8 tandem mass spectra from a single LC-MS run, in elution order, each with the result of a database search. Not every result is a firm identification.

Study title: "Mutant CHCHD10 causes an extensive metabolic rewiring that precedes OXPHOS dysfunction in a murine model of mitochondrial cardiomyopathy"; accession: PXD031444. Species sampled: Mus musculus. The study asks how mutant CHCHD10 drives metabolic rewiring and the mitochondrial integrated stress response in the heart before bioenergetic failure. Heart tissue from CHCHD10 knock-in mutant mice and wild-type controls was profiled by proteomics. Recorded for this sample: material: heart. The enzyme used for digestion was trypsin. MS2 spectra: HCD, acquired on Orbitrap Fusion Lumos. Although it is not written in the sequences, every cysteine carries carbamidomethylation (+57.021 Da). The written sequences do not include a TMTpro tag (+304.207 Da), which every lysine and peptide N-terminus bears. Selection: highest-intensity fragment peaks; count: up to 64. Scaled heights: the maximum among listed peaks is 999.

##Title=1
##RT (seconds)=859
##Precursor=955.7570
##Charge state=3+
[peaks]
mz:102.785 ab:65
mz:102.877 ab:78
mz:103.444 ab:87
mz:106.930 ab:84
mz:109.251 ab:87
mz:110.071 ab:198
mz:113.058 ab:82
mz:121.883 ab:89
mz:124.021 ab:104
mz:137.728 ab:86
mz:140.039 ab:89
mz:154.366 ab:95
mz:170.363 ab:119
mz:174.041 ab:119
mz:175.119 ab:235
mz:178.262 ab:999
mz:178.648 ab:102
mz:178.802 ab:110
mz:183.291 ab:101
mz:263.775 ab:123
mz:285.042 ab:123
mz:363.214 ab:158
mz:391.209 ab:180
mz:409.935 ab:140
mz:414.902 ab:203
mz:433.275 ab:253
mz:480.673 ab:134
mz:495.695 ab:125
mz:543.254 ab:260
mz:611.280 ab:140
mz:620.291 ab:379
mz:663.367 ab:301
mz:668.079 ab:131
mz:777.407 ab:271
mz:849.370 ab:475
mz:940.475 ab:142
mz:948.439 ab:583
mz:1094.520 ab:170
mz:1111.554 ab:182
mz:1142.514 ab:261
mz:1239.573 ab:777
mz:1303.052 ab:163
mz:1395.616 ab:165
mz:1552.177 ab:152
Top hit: QTENSTEDADCAPGHVEQNTSDR (high)
Calculated monoisotopic mass: 2864.2440 Da
Backbone bonds with an ion: 11 of 22
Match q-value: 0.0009
Protein: E3 ubiquitin-protein ligase Praja-2 (Pja2, Q80U04)
Residues whose order the peaks leave open: T2-E3, S5-E7, D8-D10, C11-A12, E17-D22
What each peak is:
| m/z | ion |
|---|---|
| 175.119 | y1 |
| 849.370 | y7 |
| 948.439 | y8 |
| 543.254 | y9^2 |
| 1142.514 | y10 |
| 1239.573 | y11 |
| 620.291 | y11^2 |
| 433.275 | b1 |
| 663.367 | b3 |
| 777.407 | b4 |
| 1094.520 | b7 |
| 1395.616 | b10 |
| 611.280 | y11-H2O^2 |
| 391.209 | int. PGHV |
| 110.071 | imm H |

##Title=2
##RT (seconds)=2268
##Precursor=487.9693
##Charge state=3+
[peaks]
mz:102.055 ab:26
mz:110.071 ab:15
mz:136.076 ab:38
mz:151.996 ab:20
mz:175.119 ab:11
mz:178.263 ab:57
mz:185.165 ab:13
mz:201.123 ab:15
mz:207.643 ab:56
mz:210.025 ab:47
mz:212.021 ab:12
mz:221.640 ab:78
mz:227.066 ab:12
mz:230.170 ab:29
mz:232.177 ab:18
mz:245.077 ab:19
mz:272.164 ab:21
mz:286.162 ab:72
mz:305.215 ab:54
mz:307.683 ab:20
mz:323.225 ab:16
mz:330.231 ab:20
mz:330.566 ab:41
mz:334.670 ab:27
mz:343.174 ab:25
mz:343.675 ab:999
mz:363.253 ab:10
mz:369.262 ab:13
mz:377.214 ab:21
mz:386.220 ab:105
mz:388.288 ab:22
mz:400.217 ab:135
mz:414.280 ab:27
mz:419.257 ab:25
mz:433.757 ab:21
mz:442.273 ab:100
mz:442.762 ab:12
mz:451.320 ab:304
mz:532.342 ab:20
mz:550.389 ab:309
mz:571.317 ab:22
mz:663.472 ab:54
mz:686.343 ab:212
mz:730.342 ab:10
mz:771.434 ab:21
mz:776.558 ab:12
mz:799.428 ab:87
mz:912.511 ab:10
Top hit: HEDLIVK (high)
Calculated monoisotopic mass: 1460.8848 Da
Backbone bonds with an ion: 6 of 6
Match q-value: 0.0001
Protein: Coiled-coil domain-containing protein 141 (Ccdc141, E9Q8Q6)
Residues whose order the peaks leave open: none
What each peak is:
| m/z | ion |
|---|---|
| 451.320 | y1 |
| 550.389 | y2 |
| 663.472 | y3 |
| 776.558 | y4 |
| 442.273 | b1 |
| 221.640 | b1^2 |
| 571.317 | b2 |
| 286.162 | b2^2 |
| 686.343 | b3 |
| 343.675 | b3^2 |
| 799.428 | b4 |
| 400.217 | b4^2 |
| 912.511 | b5 |
| 334.670 | b3-H2O^2 |
| 414.280 | a1 |
| 771.434 | a4 |
| 227.066 | int. ED-H2O |
| 245.077 | int. ED |
| 102.055 | imm E |
| 110.071 | imm H |
| 305.215 | whole tag |

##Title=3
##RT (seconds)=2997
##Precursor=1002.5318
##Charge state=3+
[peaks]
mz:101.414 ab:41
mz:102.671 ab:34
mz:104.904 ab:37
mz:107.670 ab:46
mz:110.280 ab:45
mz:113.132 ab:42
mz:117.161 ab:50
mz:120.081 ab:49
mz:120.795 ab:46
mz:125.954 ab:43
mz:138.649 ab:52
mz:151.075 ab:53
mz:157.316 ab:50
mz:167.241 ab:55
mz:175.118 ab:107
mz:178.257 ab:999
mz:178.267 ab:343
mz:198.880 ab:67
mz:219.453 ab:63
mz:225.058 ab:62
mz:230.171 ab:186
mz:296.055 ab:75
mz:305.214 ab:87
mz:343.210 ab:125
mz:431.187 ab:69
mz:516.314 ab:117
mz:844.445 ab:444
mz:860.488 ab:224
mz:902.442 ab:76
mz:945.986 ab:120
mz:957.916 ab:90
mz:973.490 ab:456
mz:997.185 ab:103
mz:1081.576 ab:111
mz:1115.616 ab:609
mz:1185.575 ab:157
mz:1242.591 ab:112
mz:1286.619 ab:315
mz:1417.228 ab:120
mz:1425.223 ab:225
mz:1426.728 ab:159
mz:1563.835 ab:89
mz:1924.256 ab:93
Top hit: RAAATQPDGKDTPDEPWAFPAR (fairly high)
Calculated monoisotopic mass: 3004.5652 Da
Backbone bonds with an ion: 7 of 21
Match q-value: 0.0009
Protein: Staphylococcal nuclease domain-containing protein 1 (Snd1, Q78PY7)
Residues whose order the peaks leave open: R1-D8, G9-D11, P13-D14, P16-F19, P20-A21
What each peak is:
| m/z | ion |
|---|---|
| 175.118 | y1 |
| 343.210 | y3 |
| 844.445 | y7 |
| 973.490 | y8 |
| 1185.575 | y10 |
| 1286.619 | y11 |
| 945.986 | y14^2 |
| 1115.616 | b8 |
| 860.488 | b11^2 |
| 1081.576 | b15^2 |
| 120.081 | imm F |
| 305.214 | whole tag |

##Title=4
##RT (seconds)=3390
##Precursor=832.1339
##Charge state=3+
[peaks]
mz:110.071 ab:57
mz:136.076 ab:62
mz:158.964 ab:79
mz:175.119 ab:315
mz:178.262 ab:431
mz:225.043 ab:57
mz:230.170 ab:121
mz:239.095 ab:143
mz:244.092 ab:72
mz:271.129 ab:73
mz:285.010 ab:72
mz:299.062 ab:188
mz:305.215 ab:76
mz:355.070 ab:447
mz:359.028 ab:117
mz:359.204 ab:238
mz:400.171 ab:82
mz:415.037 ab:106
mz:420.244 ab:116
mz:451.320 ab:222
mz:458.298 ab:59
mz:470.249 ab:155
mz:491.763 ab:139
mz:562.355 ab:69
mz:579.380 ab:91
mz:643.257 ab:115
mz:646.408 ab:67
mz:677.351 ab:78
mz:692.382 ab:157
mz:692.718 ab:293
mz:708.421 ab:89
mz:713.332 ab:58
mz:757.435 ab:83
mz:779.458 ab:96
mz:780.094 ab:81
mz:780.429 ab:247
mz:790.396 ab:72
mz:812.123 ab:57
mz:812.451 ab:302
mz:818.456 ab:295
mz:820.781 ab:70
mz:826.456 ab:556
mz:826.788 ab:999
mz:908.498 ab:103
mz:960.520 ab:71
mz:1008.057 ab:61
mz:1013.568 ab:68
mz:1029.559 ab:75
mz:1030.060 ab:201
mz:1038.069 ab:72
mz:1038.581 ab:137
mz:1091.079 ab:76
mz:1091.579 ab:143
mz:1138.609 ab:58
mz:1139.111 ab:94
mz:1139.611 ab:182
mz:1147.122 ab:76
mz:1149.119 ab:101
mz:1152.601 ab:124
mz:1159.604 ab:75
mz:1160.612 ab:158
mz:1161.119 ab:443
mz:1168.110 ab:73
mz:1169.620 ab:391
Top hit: DILLRPELEELRNEHSAR (fairly high)
Calculated monoisotopic mass: 2493.3624 Da
Backbone bonds with an ion: 8 of 17
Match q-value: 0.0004
Protein: NADH-cytochrome b5 reductase 3 (Cyb5r3, Q9DCN2)
Residues whose order the peaks leave open: L4-R5, P6-E7, L8-E10, L11-R12, N13-E14, H15-A17
What each peak is:
| m/z | ion |
|---|---|
| 175.119 | y1 |
| 470.249 | y4 |
| 713.332 | y6 |
| 491.763 | y8^2 |
| 677.351 | y11^2 |
| 790.396 | y13^2 |
| 1038.069 | y17^2 |
| 692.382 | y17^3 |
| 420.244 | b1 |
| 646.408 | b3 |
| 458.298 | b5^2 |
| 1029.559 | y17-NH3^2 |
| 826.456 | precursor-NH3^3 |
| 110.071 | imm H |
| 305.215 | whole tag |
| 692.718 | y17^3 13C |
| 826.788 | precursor-NH3^3 13C |

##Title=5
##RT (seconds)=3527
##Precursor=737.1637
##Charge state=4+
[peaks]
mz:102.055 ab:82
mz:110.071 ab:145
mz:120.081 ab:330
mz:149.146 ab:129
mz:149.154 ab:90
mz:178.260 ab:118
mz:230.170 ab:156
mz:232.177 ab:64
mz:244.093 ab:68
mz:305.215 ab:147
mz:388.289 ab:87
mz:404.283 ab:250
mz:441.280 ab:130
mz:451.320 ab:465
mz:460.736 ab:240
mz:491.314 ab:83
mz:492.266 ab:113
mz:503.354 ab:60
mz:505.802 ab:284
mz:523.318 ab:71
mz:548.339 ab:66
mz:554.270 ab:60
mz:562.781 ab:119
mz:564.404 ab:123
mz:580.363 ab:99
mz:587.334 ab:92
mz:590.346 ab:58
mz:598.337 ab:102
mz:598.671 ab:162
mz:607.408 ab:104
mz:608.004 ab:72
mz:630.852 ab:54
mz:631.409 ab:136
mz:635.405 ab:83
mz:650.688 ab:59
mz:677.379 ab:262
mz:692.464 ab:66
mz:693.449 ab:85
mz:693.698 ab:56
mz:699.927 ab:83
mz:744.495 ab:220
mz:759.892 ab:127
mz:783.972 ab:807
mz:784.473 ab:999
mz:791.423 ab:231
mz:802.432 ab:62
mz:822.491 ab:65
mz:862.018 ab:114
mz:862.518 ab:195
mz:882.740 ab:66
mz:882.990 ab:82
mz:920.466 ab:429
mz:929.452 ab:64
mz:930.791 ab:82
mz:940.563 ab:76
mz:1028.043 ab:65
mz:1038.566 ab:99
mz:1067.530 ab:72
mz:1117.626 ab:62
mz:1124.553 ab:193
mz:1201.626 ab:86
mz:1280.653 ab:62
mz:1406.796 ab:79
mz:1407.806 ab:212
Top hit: VSGENEFGVGVPAETKEGVK (high)
Calculated monoisotopic mass: 2944.6327 Da
Backbone bonds with an ion: 15 of 19
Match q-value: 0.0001
Protein: Titin (Ttn, A2ASS6)
Residues whose order the peaks leave open: P12-A13, T15-E17, G18-V19
What each peak is:
| m/z | ion |
|---|---|
| 451.320 | y1 |
| 607.408 | y3 |
| 635.405 | y6^2 |
| 699.927 | y7^2 |
| 783.972 | y9^2 |
| 862.018 | y11^2 |
| 404.283 | b1 |
| 491.314 | b2 |
| 548.339 | b3 |
| 677.379 | b4 |
| 791.423 | b5 |
| 920.466 | b6 |
| 1067.530 | b7 |
| 1124.553 | b8 |
| 1280.653 | b10 |
| 102.055 | imm E |
| 120.081 | imm F |
| 305.215 | whole tag |
| 784.473 | y9^2 13C |
| 862.518 | y11^2 13C |

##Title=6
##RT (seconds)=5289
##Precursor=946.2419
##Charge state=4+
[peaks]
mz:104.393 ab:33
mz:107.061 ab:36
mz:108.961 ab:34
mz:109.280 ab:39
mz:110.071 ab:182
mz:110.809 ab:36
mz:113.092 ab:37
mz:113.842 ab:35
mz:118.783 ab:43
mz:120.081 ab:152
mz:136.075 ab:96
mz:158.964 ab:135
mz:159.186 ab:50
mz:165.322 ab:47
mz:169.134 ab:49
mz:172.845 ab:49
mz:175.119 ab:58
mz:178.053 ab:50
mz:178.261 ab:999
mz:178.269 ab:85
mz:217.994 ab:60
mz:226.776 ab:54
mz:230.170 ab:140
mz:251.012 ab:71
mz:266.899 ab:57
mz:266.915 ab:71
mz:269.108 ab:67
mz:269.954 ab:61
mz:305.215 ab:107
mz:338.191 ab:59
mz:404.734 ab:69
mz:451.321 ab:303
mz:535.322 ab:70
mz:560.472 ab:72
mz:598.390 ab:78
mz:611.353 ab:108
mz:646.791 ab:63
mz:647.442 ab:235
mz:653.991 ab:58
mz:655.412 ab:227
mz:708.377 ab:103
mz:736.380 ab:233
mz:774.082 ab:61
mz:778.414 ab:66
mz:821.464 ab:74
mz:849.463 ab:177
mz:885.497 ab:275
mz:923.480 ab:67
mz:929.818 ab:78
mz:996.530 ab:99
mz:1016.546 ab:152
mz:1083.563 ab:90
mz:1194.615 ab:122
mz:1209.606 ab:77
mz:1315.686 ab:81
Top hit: ESTNIFSPSDSLKAEGDIEHMTEGFK (fairly high)
Calculated monoisotopic mass: 3780.9338 Da
Backbone bonds with an ion: 9 of 25
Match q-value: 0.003
Protein: Ataxin-10 (Atxn10, P28658)
Residues whose order the peaks leave open: E1-N4, P8-H20, T22-E23
What each peak is:
| m/z | ion |
|---|---|
| 451.321 | y1 |
| 598.390 | y2 |
| 655.412 | y3 |
| 885.497 | y5 |
| 1016.546 | y6 |
| 736.380 | b4 |
| 849.463 | b5 |
| 996.530 | b6 |
| 1083.563 | b7 |
| 821.464 | a5 |
| 110.071 | imm H |
| 120.081 | imm F |
| 305.215 | whole tag |

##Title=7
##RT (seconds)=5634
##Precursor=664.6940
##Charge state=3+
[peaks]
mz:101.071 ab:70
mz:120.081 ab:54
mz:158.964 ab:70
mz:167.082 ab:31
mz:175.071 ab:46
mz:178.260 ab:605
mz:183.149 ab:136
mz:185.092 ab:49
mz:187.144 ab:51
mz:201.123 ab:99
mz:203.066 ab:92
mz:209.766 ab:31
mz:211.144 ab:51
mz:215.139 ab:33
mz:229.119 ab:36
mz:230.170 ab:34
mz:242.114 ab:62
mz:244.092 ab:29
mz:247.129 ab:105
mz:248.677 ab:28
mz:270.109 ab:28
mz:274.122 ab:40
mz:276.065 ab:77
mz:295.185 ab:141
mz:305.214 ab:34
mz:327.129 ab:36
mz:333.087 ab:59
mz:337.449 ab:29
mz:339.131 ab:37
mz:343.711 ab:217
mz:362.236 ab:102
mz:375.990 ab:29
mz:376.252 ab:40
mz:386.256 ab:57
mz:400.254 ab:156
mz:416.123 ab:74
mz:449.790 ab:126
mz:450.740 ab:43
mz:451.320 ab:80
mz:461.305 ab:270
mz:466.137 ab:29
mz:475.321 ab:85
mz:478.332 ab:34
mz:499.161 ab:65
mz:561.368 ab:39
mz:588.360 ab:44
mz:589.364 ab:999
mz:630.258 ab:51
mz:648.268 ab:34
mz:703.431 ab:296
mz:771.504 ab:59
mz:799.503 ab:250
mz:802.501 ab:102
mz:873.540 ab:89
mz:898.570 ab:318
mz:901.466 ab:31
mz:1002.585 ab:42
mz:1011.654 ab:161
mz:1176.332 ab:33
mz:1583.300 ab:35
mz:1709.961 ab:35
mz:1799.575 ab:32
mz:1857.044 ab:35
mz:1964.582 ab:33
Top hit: GVQPLVICDGTTLSDL (fairly high)
Calculated monoisotopic mass: 1991.0570 Da
Backbone bonds with an ion: 7 of 15
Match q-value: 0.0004
Residues whose order the peaks leave open: P4-L5, C8-S14, D15-L16
What each peak is:
| m/z | ion |
|---|---|
| 247.129 | y2 |
| 362.236 | b1 |
| 461.305 | b2 |
| 589.364 | b3 |
| 799.503 | b5 |
| 898.570 | b6 |
| 1011.654 | b7 |
| 229.119 | y2-H2O |
| 561.368 | a3 |
| 771.504 | a5 |
| 333.087 | int. CDG |
| 101.071 | imm Q |
| 305.214 | whole tag |

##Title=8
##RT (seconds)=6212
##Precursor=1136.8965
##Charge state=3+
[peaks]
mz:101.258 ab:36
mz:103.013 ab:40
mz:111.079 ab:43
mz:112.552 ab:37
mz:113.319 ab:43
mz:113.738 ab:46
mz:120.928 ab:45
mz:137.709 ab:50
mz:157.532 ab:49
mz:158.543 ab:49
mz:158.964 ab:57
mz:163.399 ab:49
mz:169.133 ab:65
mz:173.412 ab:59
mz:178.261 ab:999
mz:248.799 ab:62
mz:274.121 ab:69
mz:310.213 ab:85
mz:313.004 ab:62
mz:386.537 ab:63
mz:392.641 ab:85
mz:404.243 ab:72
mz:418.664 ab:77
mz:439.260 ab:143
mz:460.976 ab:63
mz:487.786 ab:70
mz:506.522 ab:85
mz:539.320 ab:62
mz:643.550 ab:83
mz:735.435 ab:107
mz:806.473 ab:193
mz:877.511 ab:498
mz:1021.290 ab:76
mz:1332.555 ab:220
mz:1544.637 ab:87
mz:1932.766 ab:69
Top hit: SFPVAAPVLCIEYIPDPEEEAEGAEESR (low)
What each peak is:
| m/z | ion |
|---|---|
| 1332.555 | y12 |
| 1544.637 | y14 |
| 539.320 | b2 |
| 735.435 | b4 |
| 806.473 | b5 |
| 877.511 | b6 |
| 310.213 | int. PVL |